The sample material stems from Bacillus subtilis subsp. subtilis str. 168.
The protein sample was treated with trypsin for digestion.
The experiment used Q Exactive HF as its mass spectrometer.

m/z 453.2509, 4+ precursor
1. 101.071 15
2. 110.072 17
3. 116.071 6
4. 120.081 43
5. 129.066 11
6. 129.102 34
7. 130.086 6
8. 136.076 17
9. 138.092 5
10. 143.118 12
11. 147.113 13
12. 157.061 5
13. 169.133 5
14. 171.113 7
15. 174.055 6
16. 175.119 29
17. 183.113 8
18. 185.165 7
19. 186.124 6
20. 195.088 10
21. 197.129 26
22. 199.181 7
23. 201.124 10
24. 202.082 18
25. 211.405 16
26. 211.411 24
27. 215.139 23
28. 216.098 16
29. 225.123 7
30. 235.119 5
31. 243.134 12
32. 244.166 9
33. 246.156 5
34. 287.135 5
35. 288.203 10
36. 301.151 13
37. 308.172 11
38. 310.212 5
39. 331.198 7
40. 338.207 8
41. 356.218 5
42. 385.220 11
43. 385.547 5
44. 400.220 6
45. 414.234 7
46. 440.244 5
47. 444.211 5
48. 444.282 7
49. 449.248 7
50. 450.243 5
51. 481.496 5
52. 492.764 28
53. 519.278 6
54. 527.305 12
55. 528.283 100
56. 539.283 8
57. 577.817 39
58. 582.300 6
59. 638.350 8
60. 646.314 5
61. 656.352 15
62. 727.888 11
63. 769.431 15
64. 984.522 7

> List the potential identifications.
EIISNVVASQIESHKR
Reliability: 0.99

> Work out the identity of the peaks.
y1 (175.119), y4 (527.305), y6 (769.431), y6^2 (385.220), y7^2 (449.248), y8 (984.522), y8^2 (492.764), y9^2 (528.283), y10^2 (577.817), y10^3 (385.547), y13^2 (727.888), b2 (243.134), b3 (356.218), y7-H2O^2 (440.244), y9-H2O^2 (519.278), b2-H2O (225.123), b3-H2O (338.207), b5-H2O (539.283), b6-H2O (638.350), a2 (215.139), VA-CO internal (143.118), VA internal (171.113), IS-H2O internal (183.113), IS internal (201.124), SN internal (202.082), SQ internal (216.098), ASQ internal (287.135), SNV internal (301.151), SNVV internal (400.220), ISNV internal (414.234), immonium Q (101.071), immonium H (110.072)

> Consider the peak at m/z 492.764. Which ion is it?
Peak at m/z 492.764, assigned y8^2: the last 8 residues (SQIESHKR), charge 2+.

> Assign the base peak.
m/z 528.283 is identified as y9^2, representing the last 9 residues (ASQIESHKR), charge 2+.

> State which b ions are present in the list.
b2 and b3.